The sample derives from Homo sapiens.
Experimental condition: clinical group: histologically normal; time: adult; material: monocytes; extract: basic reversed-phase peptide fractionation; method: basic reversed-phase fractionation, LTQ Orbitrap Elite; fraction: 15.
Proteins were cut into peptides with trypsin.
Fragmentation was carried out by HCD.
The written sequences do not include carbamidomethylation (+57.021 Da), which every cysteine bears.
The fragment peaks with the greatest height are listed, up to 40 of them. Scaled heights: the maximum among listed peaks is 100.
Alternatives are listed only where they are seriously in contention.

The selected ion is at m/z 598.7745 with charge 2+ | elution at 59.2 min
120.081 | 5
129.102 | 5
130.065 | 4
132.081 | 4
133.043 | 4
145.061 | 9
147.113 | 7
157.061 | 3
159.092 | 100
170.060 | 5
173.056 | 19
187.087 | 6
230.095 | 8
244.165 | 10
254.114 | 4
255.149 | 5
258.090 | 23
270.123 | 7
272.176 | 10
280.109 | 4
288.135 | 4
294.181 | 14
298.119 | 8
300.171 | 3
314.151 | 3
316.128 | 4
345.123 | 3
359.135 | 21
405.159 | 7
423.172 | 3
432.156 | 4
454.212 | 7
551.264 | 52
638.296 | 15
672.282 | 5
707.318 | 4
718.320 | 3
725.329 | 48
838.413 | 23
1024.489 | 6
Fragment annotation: 120.081 = immonium F, 129.102 = y1-H2O+, 133.043 = immonium C(cam), 145.061 = a1+, 147.113 = y1+, 159.092 = immonium W, 173.056 = b1+, 230.095 = internal PC-CO, 258.090 = internal PC, 272.176 = internal WL-CO, 294.181 = y2+, 300.171 = internal WL, 345.123 = internal SPC, 359.135 = b2+, 405.159 = internal PCF, 432.156 = internal SSPC, 454.212 = y3+, 551.264 = y4+, 638.296 = y5+, 707.318 = y6-H2O+, 725.329 = y6+, 838.413 = y7+, 1024.489 = y8+
First choice: [Carbamyl]-EWLSSPCFK (very strong)
Theoretical neutral mass: 1195.5332 Da | Precursor error: +1.0 ppm | Neutral mass: 1195.534 Da